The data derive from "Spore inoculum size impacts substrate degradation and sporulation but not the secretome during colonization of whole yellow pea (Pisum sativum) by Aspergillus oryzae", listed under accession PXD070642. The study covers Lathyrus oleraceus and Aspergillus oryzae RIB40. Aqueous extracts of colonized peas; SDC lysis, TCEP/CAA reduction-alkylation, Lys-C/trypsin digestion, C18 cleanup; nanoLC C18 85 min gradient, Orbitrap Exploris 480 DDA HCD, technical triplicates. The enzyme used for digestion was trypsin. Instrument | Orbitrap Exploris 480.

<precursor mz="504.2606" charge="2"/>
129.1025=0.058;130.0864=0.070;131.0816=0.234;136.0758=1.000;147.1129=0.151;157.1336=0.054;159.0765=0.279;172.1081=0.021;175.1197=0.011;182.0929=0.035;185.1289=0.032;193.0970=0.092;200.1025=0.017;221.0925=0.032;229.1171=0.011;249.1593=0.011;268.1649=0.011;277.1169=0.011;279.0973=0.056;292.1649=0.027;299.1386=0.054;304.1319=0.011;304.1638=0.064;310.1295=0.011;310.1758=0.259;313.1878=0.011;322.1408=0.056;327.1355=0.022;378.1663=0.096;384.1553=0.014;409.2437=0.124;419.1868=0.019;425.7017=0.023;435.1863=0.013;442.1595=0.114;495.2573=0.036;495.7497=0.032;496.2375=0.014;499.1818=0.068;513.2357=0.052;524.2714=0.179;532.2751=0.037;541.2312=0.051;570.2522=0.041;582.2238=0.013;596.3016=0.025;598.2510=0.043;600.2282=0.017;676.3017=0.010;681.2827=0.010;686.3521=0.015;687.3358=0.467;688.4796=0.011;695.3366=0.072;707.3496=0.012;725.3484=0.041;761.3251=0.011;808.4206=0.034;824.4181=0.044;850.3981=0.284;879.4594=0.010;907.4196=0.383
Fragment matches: 175.1197 (y1 +R), 304.1638 (y2 +E), 419.1868 (y3 +D), 532.2751 (y4 +L), 695.3366 (y5 +Y), 808.4206 (y6 +I), 879.4594 (y7 +A), 200.1025 (b2 +QA), 313.1878 (b3 +I), 182.0929 (b2-H2O), 686.3521 (b6-H2O), 687.3358 (b6-NH3), 172.1081 (a2), 495.2573 (p-H2O++), 495.7497 (p-NH3++), 136.0758 (Imm-Y)
Putative peptide: QAIYLDER
Match confidence: near certain
PTMs: none; Monoisotopic mass: 1006.5084 Da; Mass error: -1.7 ppm; Share of listed intensity explained: 37%; Bond coverage: 7 of 7; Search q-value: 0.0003; Protein match: glycerophosphodiester phosphodiesterase (AO090001000113, Q2UP49); Order not shown by the fragments: none
Probably co-isolated: TGYYDVYK, 2+, precursor 504.74. Ions: 147.1129 (y1), 159.0765 (b2), 310.1758 (y2), 322.1408 (b3), 409.2437 (y3), 524.2714 (y4), 600.2282 (b5), 850.3981 (y6), 907.4196 (y7)